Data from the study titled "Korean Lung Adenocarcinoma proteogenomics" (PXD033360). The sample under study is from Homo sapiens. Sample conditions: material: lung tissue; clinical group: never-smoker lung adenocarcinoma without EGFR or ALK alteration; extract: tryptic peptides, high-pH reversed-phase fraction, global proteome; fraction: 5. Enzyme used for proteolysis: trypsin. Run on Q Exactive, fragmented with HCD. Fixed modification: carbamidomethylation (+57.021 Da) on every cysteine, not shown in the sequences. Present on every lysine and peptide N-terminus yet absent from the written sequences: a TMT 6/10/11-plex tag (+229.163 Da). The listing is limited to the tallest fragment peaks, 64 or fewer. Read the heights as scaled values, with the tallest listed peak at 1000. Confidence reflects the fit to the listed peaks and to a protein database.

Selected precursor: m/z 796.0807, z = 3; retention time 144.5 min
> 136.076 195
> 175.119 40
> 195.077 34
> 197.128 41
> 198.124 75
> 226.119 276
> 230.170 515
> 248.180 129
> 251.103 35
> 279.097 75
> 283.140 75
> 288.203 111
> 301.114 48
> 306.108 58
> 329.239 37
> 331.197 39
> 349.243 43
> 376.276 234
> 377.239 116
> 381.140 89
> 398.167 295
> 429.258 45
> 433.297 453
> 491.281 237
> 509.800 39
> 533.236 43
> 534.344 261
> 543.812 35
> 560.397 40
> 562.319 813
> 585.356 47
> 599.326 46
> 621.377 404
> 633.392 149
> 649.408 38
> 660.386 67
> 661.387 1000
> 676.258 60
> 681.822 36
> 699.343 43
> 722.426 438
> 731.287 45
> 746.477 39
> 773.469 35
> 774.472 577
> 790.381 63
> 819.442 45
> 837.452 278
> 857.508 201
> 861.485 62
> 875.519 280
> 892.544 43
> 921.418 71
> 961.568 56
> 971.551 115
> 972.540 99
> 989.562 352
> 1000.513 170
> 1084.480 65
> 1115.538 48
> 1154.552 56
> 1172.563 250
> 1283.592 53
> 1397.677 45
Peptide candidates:
  FNAVLTNPQGDYDTSTGK: firm
PTMs: only the fixed ones; Theoretical neutral mass: 2385.2218 Da; Error: -0.6 ppm; Matched intensity: 86%; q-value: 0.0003; Source protein: Complement C1q subcomponent subunit C (C1QC, P02747); Observed mass: 2385.220 Da
Peaks accounted for:
m/z 136.076: imm. Y
m/z 198.124: internal PQ-CO
m/z 226.119: internal PQ
m/z 230.170: intact tag
m/z 251.103: internal DY-CO
m/z 279.097: internal DY
m/z 283.140: internal PQG
m/z 301.114: internal QGD
m/z 349.243: a1
m/z 376.276: y1
m/z 377.239: b1
m/z 398.167: internal PQGD
m/z 433.297: y2
m/z 491.281: b2
m/z 534.344: y3
m/z 562.319: b3
m/z 621.377: y4
m/z 633.392: a4
m/z 661.387: b4
m/z 676.258: internal PQGDYD
m/z 699.343: y11²⁺
m/z 722.426: y5
m/z 746.477: a5
m/z 774.472: b5
m/z 819.442: y6-H2O
m/z 837.452: y6
m/z 857.508: b6-H2O
m/z 875.519: b6
m/z 961.568: a7
m/z 971.551: b7-H2O
m/z 972.540: b7-NH3
m/z 989.562: b7
m/z 1000.513: y7
m/z 1115.538: y8
m/z 1154.552: y9-H2O
m/z 1172.563: y9
m/z 1283.592: y10-NH3
m/z 1397.677: y11